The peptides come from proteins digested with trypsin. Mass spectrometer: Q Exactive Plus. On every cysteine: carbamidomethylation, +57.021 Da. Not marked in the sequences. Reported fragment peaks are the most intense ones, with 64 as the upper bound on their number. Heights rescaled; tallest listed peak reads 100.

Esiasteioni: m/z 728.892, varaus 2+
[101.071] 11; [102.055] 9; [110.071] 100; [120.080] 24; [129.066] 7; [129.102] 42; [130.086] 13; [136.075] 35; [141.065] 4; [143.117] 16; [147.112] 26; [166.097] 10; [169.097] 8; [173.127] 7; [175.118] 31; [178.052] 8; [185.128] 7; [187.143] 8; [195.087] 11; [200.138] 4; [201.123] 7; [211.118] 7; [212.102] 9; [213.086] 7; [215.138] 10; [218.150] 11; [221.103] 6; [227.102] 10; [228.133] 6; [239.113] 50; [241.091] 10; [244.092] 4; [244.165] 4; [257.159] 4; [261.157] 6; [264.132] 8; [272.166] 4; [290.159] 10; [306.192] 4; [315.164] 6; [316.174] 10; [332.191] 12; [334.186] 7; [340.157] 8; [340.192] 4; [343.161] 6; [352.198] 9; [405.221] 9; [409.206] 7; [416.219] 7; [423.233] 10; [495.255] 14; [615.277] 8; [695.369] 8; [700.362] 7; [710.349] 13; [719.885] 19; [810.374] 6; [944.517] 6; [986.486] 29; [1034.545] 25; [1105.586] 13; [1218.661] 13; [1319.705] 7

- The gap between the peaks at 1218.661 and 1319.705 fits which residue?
  The gap comes to 101.044. The residue that fits is threonine (T), residue mass 101.048.

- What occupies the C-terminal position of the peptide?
  K = lysine.

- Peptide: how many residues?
  13 amino acid residues.

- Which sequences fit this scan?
  HTIAPEISLYNAK [confident]

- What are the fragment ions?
  - 102.055: imm(E)
- 110.071: imm(H)
- 129.102: y1-H2O+
- 130.086: y1-NH3+
- 136.075: imm(Y)
- 147.112: y1+
- 169.097: internal-AP
- 185.128: internal-IA
- 187.143: internal-TI-CO
- 200.138: y2-H2O+
- 201.123: y2-NH3+
- 211.118: a2+
- 215.138: internal-TI
- 218.150: y2+
- 221.103: b2-H2O+
- 227.102: internal-PE
- 239.113: b2+
- 315.164: y3-NH3+
- 332.191: y3+
- 334.186: b3-H2O+
- 352.198: b3+
- 405.221: b4-H2O+
- 416.219: b8-H2O++
- 423.233: b4+
- 495.255: y4+
- 695.369: y6+
- 719.885: precursor-H2O++
- 944.517: b9-H2O+
- 1034.545: y9+
- 1105.586: y10+
- 1218.661: y11+
- 1319.705: y12+

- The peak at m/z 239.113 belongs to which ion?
  Peak at m/z 239.113, assigned b2+: the first 2 residues (HT), charge 1+.

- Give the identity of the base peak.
  Ion imm(H) is the peak at m/z 110.071: the immonium ion of histidine.

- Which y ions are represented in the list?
  y1, y2, y3, y4, y6, y9, y10, y11 and y12.

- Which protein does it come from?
  Uncharacterized protein (PHATRDRAFT_48661, B7G814), residues 261 to 273.